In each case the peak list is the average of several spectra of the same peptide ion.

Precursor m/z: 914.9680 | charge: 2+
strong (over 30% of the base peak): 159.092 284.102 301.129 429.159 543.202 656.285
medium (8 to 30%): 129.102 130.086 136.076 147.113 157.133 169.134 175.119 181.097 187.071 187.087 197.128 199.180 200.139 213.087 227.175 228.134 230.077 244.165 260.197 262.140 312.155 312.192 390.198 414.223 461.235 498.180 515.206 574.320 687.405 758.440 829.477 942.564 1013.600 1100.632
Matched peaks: 147.11 is y1 | 262.14 is y2 | 390.20 is y4 | 461.24 is y5 | 574.32 is y6 | 687.41 is y7 | 758.44 is y8 | 829.48 is y9 | 942.56 is y10 | 1013.60 is y11 | 1100.63 is y12 | 130.09 is y1-NH3 | 129.10 is a2
Likeliest peptide: VGDNDN[+0.9840]LSALAAILAGADK [weak] / VGDN[+0.9840]DNLSALAAILAGADK [weak]
Localization is not certain.
Species: Escherichia coli

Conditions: Taxon: Escherichia coli. Peptide fragmentation: HCD.